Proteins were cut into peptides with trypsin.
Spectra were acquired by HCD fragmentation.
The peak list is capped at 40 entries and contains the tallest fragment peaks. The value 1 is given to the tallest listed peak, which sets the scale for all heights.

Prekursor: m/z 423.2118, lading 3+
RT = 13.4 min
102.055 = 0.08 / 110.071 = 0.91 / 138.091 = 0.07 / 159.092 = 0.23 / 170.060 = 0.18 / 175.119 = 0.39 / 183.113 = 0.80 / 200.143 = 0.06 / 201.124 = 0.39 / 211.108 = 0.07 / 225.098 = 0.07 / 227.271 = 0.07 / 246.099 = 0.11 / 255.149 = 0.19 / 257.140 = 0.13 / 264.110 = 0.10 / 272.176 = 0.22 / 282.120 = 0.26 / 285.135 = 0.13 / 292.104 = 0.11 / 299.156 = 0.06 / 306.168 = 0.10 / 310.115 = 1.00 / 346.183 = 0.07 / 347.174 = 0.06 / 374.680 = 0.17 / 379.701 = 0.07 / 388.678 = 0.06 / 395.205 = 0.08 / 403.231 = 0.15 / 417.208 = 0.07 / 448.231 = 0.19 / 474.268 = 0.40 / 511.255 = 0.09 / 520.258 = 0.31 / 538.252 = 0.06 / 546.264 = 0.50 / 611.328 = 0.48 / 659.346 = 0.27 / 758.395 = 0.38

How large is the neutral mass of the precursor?
Applying (m/z − 1.00728) × 3 yields 1266.614 Da.

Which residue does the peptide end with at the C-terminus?
R = arginine.

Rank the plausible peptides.
EVGSHFHALDR - secure

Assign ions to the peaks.
102.055 = a1 | 110.071 = Imm-H | 175.119 = y1 | 201.124 = a2 | 211.108 = b2-H2O | 225.098 = int. SH | 257.140 = int. HF-CO | 264.110 = int. GSH-H2O | 282.120 = int. GSH | 285.135 = int. HF | 306.168 = y5^2+ | 347.174 = y9^3+ | 379.701 = y6^2+ | 388.678 = b7-H2O^2+ | 403.231 = y3 | 417.208 = prec-H2O^3+ | 448.231 = y7^2+ | 474.268 = y4 | 511.255 = y9-H2O^2+ | 520.258 = y9^2+ | 538.252 = b10-H2O^2+ | 611.328 = y5 | 758.395 = y6